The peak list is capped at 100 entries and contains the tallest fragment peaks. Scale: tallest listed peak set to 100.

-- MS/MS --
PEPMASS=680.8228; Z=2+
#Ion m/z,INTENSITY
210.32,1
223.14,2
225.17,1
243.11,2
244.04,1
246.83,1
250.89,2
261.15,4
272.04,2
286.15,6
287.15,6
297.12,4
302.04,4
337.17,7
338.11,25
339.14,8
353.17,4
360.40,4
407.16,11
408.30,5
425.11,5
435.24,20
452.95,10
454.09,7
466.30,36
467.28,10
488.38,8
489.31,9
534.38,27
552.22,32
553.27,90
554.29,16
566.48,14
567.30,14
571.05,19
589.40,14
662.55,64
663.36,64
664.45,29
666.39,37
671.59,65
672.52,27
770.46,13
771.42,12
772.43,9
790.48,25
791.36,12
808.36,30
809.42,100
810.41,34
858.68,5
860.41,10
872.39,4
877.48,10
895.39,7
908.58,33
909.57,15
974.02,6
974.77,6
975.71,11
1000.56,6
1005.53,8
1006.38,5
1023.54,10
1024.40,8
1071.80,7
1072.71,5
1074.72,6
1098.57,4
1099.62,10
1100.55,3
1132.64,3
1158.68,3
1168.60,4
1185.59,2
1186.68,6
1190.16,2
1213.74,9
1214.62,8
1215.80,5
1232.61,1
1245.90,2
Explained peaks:
338.11: y2
466.30: y3
553.27: y4
666.39: y5
809.42: y6
908.58: y7
1158.68: y9
552.22: b5
808.36: b7
895.39: b8
1023.54: b9
272.04: b3-H2O
435.24: b4-H2O
877.48: b8-H2O
1005.53: b9-H2O
1168.60: b10-H2O
425.11: a4
671.59: prec-H2O^2+
467.28: y3 13C
554.29: y4 13C
810.41: y6 13C
909.57: y7 13C
Candidates, best first: {"SDSYVE[Methyl]LSQYR": "90%"}
Chemical formula: C59H89N15O22
Precursor error: +0.3 ppm
Protein: Nuclear cap-binding protein subunit 2 (NCBP2, P52298)
Protein positions: 11-21
Organism: Homo sapiens
Observed mass: 1359.631 Da

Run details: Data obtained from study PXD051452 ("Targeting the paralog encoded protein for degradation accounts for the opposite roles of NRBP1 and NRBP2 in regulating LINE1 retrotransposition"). The sample is from Homo sapiens. Experimental condition: strain: MCF-7; material: cells; extract: immunoprecipitate, in-gel trypsin digest. Proteins were digested with trypsin. Low-resolution MS/MS; allow 0.5 m/z on fragment masses.